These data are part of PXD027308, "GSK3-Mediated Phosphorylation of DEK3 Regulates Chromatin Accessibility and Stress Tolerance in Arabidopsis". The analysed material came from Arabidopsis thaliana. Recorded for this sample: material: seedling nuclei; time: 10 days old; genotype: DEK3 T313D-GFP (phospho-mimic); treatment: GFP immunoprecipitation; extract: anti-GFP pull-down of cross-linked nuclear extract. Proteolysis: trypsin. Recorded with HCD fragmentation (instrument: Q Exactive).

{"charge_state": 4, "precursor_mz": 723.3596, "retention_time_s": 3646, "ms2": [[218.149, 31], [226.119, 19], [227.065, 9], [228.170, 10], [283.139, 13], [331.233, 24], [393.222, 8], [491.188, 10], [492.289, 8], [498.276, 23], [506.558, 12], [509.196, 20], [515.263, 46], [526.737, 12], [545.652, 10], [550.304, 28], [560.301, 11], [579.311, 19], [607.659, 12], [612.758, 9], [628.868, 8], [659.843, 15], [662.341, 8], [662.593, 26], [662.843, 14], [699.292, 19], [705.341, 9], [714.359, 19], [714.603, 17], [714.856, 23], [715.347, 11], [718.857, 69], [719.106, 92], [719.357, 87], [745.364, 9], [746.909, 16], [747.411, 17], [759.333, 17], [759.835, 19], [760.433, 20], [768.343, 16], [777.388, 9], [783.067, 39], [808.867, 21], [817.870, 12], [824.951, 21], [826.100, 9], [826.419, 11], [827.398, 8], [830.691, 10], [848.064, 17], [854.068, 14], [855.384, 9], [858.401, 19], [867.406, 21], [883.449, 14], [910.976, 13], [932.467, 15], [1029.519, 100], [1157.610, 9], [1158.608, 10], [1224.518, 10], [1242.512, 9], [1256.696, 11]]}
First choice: EDGNKPGKEDGN[Deamidated]GVHVVKPGDTVNDIAK (moderate, 80%); else EDGN[Deamidated]KPGKEDGNGVHVVKPGDTVNDIAK (very weak, 10%)
Protein match: Immunoglobulin G-binding protein A (spa, P38507) | Residues: 401-428 | Species: Staphylococcus aureus
Fragment assignments, taking the likeliest candidate:
m/z 218.15: y2
m/z 227.07: b2-H2O
m/z 228.17: internal VK
m/z 331.23: y3
m/z 393.22: internal GVHV
m/z 498.28: y14^3+
m/z 515.26: y10^2+
m/z 526.74: b10-H2O^2+
m/z 550.30: y16^3+
m/z 560.30: y5
m/z 579.31: y11^2+
m/z 607.66: y18^3+
m/z 612.76: b12-H2O^2+
m/z 662.34: y26^4+
m/z 718.86: parent-H2O^4+
m/z 719.11: parent-NH3^4+
m/z 719.36: parent-NH3^4+ 13C
m/z 746.91: y14^2+
m/z 747.41: y14^2+ 13C
m/z 759.33: b15-H2O^2+
m/z 759.84: b15-NH3^2+
m/z 768.34: b15^2+
m/z 783.07: y23^3+
m/z 808.87: b16-H2O^2+
m/z 817.87: b16^2+
m/z 824.95: y16^2+
m/z 854.07: b25^3+
m/z 858.40: b17-H2O^2+
m/z 867.41: b17^2+
m/z 910.98: y18^2+
m/z 932.47: y9
m/z 1029.52: y10
m/z 1157.61: y11
m/z 1158.61: y11 13C
m/z 1224.52: b12-H2O
m/z 1242.51: b12
m/z 1256.70: y12